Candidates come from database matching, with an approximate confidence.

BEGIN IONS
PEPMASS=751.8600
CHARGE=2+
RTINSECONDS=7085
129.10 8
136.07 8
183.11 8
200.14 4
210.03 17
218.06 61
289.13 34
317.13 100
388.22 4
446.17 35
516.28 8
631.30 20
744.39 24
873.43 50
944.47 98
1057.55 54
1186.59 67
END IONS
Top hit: C[Carbamidomethyl]GVELAEIDQSGPK
Estimated confidence: 99%
Mods: carbamidomethylation on C1
Chemical formula: C62H103N17O24S
Monoisotopic mass: 1501.7083 Da
Precursor mass error: -1.9 ppm
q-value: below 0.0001
Protein: Glycine--tRNA ligase beta subunit (glyS, Q88RR9)
Protein positions: 98-111
Observed mass: 1501.705 Da
Order not fixed by the main ion series: C1-G2, S11-K14
Interpreted peaks:
388.22	y4
516.28	y5 +Q
631.30	y6 +D
744.39	y7 +I
873.43	y8 +E
944.47	y9 +A
1057.55	y10 +L
1186.59	y11 +E
218.06	b2 +C[Carbamidomethyl]G
317.13	b3 +V
446.17	b4 +E
129.10	y1-H2O
289.13	a3

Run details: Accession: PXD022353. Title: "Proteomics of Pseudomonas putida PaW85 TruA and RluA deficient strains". The biological material was derived from Pseudomonas putida KT2440. Recorded for this sample: strain: PaW85 (KT2440 isogenic); material: whole cells; genotype: truA deletion; medium: M9 glucose + casamino acids; time: mid-log phase. The protease used was trypsin. The mass spectrometer was LTQ Orbitrap XL.